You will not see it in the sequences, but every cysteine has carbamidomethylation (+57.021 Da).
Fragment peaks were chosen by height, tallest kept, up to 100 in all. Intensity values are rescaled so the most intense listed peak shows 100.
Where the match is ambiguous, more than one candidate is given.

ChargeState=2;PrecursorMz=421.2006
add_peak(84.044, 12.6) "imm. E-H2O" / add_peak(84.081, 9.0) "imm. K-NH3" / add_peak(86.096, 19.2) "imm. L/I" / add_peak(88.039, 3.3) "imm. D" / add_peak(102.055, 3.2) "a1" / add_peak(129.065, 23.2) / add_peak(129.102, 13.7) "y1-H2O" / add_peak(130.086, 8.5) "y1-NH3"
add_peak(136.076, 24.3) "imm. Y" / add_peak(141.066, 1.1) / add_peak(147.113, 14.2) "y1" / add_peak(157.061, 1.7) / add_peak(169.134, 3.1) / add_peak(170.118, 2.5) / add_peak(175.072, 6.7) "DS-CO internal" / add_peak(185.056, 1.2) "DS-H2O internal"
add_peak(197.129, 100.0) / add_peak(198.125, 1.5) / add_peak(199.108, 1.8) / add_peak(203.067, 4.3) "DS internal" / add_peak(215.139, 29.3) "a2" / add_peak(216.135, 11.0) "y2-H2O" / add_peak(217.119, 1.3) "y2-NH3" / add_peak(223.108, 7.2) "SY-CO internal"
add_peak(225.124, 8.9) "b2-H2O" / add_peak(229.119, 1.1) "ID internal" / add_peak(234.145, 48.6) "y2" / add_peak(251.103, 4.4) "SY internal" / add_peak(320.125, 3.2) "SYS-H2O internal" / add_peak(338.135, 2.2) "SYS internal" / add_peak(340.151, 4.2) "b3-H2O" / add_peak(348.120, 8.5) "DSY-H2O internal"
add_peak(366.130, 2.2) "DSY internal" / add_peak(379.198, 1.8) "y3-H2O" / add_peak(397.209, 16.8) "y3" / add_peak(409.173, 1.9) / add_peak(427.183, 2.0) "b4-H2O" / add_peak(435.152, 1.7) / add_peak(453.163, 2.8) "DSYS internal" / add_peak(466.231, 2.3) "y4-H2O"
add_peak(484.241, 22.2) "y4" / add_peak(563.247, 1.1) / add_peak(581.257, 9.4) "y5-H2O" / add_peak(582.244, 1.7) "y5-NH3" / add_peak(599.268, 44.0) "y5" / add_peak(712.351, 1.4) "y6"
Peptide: EIDSYSK
Confidence: confident
Not ruled out: none found
PTMs: none
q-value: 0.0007
Residues the ladder does not order: none

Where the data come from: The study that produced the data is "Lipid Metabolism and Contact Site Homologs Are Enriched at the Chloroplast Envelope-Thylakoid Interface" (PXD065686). The sample was sourced from Lathyrus oleraceus. Recorded for this sample: material: chloroplast membrane fraction; extract: sucrose gradient membrane fraction, in-gel tryptic digest. Enzyme used for proteolysis: trypsin. Instrument = Orbitrap Eclipse.